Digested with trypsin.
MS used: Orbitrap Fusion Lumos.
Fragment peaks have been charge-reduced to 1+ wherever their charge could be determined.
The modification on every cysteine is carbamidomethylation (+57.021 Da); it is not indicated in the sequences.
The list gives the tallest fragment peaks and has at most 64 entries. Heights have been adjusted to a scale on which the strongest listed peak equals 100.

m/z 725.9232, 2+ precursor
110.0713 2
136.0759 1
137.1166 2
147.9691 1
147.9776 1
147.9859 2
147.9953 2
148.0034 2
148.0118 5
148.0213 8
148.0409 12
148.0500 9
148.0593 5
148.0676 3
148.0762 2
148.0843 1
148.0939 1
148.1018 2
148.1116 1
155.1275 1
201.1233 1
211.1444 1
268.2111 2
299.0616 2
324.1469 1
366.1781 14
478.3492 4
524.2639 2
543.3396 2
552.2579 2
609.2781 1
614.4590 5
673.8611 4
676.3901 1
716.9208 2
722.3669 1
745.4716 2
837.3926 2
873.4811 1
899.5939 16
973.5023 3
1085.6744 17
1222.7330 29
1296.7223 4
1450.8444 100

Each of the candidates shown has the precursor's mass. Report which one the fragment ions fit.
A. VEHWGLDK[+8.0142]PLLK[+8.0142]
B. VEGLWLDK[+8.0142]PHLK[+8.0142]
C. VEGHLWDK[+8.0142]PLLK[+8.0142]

Option A, VEHWGLDK[+8.0142]PLLK[+8.0142].

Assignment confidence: 99%
Fragment assignments:
| m/z | ion |
|---|---|
| 155.1275 | y(1) |
| 268.2111 | y(2) |
| 478.3492 | y(4) |
| 614.4590 | y(5) |
| 899.5939 | y(8) |
| 1085.6744 | y(9) |
| 543.3396 | y(9)(2+) |
| 1222.7330 | y(10) |
| 676.3901 | y(11)(2+) |
| 366.1781 | b(3) |
| 552.2579 | b(4) |
| 609.2781 | b(5) |
| 722.3669 | b(6) |
| 837.3926 | b(7) |
| 973.5023 | b(8) |
| 1296.7223 | b(11) |
| 137.1166 | y(1)-H2O |
| 201.1233 | a(2) |
| 524.2639 | a(4) |
| 716.9208 | parent-H2O(2+) |
| 1450.8444 | parent |
| 110.0713 | imm. H |